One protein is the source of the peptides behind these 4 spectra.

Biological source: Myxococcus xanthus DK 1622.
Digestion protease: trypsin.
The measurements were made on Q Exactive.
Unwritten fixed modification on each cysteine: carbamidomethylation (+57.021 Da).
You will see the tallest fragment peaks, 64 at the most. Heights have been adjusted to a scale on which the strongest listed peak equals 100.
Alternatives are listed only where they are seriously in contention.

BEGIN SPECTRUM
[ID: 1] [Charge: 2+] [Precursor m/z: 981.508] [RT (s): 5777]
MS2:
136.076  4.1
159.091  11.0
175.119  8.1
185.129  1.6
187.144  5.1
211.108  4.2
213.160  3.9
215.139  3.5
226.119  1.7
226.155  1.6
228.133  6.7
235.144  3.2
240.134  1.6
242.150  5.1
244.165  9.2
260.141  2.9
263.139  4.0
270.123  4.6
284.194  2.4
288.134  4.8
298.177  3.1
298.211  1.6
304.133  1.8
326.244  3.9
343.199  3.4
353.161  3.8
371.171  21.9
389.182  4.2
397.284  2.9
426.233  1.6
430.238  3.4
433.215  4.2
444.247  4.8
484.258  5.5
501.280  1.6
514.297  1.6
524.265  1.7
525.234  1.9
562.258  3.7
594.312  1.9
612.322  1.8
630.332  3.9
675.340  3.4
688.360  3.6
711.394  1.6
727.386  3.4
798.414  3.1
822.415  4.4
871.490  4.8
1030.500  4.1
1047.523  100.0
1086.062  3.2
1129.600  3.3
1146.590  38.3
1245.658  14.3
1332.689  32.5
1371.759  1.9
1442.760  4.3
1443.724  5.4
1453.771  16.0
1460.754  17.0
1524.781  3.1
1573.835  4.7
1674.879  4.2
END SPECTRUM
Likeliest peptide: WTTLQSVVPQFLENSGR
P(correct): 99%
Peaks accounted for: 175.119 (y1), 433.215 (y4), 562.258 (y5), 675.340 (y6), 822.415 (y7), 1047.523 (y9), 524.265 (y9^2+), 1146.590 (y10), 1245.658 (y11), 1332.689 (y12), 1460.754 (y13), 1573.835 (y14), 1674.879 (y15), 288.134 (b2), 389.182 (b3), 630.332 (b5), 1030.500 (y9-17), 1443.724 (y13-17), 270.123 (b2-18), 371.171 (b3-18), 484.258 (b4-18), 798.414 (b7-18), 260.141 (a2), 187.144 (internal-TL-28), 215.139 (internal-TL), 226.119 (internal-PQ), 242.150 (internal-LQ), 343.199 (internal-TLQ), 444.247 (internal-TTLQ), 159.091 (Imm-W)
Probably co-isolated: VLLLAPADLQTLDVAPSAR (2+, m/z 982.07): 213.160 (b2), 326.244 (b3), 430.238 (y4), 501.280 (y5), 1453.771 (y14)

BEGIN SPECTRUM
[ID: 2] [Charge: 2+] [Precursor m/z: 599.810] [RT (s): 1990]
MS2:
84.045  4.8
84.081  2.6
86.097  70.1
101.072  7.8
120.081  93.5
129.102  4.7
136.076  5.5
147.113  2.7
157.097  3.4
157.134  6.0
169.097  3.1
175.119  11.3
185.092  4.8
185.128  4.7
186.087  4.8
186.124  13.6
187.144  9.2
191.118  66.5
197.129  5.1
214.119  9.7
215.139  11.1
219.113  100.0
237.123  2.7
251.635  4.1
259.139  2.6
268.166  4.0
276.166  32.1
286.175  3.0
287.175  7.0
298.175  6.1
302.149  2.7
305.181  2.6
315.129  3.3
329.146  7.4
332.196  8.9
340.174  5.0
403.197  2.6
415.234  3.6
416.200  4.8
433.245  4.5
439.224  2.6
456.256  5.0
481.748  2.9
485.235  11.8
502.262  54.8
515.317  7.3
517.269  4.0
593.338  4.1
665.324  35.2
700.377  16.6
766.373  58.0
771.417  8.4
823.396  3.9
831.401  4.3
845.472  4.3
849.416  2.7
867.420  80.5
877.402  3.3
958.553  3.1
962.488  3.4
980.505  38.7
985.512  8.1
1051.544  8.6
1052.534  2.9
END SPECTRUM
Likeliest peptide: FALTTYPETR
P(correct): 99%
Peaks accounted for: 175.119 (y1), 276.166 (y2), 502.262 (y4), 665.324 (y5), 766.373 (y6), 867.420 (y7), 980.505 (y8), 1051.544 (y9), 219.113 (b2), 332.196 (b3), 433.245 (b4), 259.139 (y2-17), 485.235 (y4-17), 849.416 (y7-18), 962.488 (y8-18), 481.748 (y8-18^2+), 517.269 (y9-18^2+), 415.234 (b4-18), 191.118 (a2), 157.134 (internal-AL-28), 185.128 (internal-AL), 187.144 (internal-LT-28), 197.129 (internal-LT-18), 215.139 (internal-LT), 268.166 (internal-ALT-18), 286.175 (internal-ALT), 84.045 (Imm-E-18), 86.097 (Imm-L/I), 120.081 (Imm-F), 136.076 (Imm-Y)
Probably co-isolated: NVDVAPFPPSR (2+, m/z 599.81): 214.119 (b2), 329.146 (b3), 456.256 (y4), 700.377 (y6), 771.417 (y7), 985.512 (y9)

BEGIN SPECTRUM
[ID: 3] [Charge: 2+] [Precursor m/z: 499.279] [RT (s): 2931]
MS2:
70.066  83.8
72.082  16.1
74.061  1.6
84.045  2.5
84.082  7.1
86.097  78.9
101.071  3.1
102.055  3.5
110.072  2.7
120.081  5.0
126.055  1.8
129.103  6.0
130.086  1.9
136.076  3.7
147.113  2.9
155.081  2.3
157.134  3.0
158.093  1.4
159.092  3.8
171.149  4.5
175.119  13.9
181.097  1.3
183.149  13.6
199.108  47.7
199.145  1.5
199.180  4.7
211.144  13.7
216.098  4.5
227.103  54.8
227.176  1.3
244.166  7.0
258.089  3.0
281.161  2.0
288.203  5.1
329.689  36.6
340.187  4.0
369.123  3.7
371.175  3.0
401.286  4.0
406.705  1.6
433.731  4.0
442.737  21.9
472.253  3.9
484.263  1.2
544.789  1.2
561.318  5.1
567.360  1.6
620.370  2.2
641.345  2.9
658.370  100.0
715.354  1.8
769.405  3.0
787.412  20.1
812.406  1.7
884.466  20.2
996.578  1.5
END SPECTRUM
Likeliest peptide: IPEPCLIR
P(correct): 99%
Peaks accounted for: 175.119 (y1), 288.203 (y2), 401.286 (y3), 561.318 (y4), 281.161 (y4^2+), 658.370 (y5), 329.689 (y5^2+), 787.412 (y6), 884.466 (y7), 442.737 (y7^2+), 211.144 (b2), 340.187 (b3), 158.093 (y1-17), 641.345 (y5-17), 769.405 (y6-18), 433.731 (y7-18^2+), 183.149 (a2), 199.108 (internal-PE-28), 199.180 (internal-LI-28), 227.103 (internal-PE), 227.176 (internal-LI), 258.089 (internal-PC), 371.175 (internal-PCL), 70.066 (Imm-P), 84.045 (Imm-E-18), 86.097 (Imm-L/I), 102.055 (Imm-E)

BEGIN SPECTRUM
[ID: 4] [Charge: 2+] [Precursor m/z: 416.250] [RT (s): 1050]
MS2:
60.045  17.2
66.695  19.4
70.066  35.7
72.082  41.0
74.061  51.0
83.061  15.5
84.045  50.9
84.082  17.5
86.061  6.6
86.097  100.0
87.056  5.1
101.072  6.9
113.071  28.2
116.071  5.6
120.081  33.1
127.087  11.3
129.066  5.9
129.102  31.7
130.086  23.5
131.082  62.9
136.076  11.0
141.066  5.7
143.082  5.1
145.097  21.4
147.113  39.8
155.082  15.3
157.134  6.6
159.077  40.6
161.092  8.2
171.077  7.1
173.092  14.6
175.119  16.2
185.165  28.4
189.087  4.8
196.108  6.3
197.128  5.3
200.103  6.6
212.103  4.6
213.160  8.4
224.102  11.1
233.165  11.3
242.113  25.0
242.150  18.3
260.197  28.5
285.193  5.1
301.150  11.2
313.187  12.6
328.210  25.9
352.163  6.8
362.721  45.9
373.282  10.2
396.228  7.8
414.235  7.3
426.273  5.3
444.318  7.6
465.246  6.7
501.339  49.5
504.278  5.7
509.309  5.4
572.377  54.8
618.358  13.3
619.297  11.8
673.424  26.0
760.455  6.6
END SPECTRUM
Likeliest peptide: ASTAGALLK
P(correct): 99%
Peaks accounted for: 147.113 (y1), 260.197 (y2), 373.282 (y3), 444.318 (y4), 501.339 (y5), 572.377 (y6), 673.424 (y7), 760.455 (y8), 159.077 (b2), 129.102 (y1-18), 130.086 (y1-17), 328.210 (y7-18^2+), 141.066 (b2-18), 242.113 (b3-18), 131.082 (a2), 101.072 (internal-AG-28), 129.066 (internal-AG), 145.097 (internal-TA-28), 155.082 (internal-TA-18), 161.092 (internal-ST-28), 171.077 (internal-ST-18), 173.092 (internal-TA), 189.087 (internal-ST), 200.103 (internal-AGA), 242.150 (internal-GAL), 301.150 (internal-TAGA), 313.187 (internal-AGAL), 60.045 (Imm-S), 74.061 (Imm-T), 84.082 (Imm-K-17), 86.097 (Imm-L/I)

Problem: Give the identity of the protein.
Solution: Adventurous gliding motility protein CglB (cglB, Q1D7V5).

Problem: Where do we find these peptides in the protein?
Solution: WTTLQSVVPQFLENSGR (97-113), FALTTYPETR (117-126), ASTAGALLK (137-145), IPEPCLIR (344-351).

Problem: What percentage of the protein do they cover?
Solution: Coverage by residue: 44 of 416 (11%).